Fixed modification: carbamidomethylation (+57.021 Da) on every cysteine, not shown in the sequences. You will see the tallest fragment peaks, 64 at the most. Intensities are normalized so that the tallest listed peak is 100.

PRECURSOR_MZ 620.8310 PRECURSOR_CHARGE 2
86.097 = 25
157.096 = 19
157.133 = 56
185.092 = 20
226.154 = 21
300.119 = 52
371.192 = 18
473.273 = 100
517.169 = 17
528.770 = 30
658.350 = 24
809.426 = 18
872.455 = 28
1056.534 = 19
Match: ALPSDVNAPKSAA, probability 0.90
Molecular formula: C53H89N15O19; Calculated mass: 1239.6459 Da; Explained intensity: 88%; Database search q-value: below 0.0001; From protein: 50S ribosomal protein L20 (rplT, A0ACD4B9R3); Residues the ladder does not order: A1-L2, P3-S4, D5-V6, N7-A8, P9-A13
What each peak is: 473.273 (y(5)), 658.350 (y(7)), 872.455 (y(9)), 1056.534 (y(11)), 528.770 (y(11)++), 157.133 (a(2)), 157.096 (PS-CO internal), 185.092 (PS internal), 226.154 (PK internal), 300.119 (PSD internal), 86.097 (imm L/I)

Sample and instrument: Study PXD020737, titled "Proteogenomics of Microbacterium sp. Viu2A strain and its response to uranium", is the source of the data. The sample originates from Microbacterium sp. The sample: strain: Viu2A. Proteins were subjected to digestion with trypsin. Data were collected on Q Exactive HF.